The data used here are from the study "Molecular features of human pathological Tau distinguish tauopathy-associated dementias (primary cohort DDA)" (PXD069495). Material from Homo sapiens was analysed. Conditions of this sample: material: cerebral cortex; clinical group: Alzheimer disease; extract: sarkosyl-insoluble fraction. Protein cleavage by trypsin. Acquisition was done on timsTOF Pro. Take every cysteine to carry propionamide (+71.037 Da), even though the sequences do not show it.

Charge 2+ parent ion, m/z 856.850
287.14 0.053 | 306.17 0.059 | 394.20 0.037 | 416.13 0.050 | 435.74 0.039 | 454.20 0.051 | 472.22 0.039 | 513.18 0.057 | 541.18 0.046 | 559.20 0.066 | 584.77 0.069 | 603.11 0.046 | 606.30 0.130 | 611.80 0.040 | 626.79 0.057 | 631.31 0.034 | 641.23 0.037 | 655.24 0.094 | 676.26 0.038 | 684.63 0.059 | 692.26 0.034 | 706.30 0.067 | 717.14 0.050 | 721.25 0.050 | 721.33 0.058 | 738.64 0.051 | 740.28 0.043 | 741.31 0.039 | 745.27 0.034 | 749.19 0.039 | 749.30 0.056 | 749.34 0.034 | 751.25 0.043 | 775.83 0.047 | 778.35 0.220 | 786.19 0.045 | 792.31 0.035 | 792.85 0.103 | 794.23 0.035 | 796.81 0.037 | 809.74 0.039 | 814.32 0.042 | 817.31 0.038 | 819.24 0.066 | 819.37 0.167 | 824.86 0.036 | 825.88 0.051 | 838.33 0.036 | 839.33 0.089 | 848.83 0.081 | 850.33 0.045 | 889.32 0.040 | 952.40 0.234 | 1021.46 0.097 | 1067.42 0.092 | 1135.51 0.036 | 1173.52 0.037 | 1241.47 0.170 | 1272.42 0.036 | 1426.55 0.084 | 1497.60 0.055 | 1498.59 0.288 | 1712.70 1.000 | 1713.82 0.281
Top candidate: SQAGGACDCGDSNVMR
Match confidence: 0.99
Elemental formula: C63H105N23O27S3; Theoretical neutral mass: 1711.6712 Da; Bonds covered: 8 of 15; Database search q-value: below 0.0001; Observed mass: 1711.685 Da
Marked peaks:
m/z 454.20: b6-18
m/z 472.22: b6
m/z 606.30: y5
m/z 676.26: y12-18^2
m/z 721.33: y6
m/z 740.28: y14-18^2
m/z 749.30: y14^2
m/z 778.35: y7
m/z 952.40: y8
m/z 1067.42: y9
m/z 1241.47: y10
m/z 1426.55: y13
m/z 1497.60: y14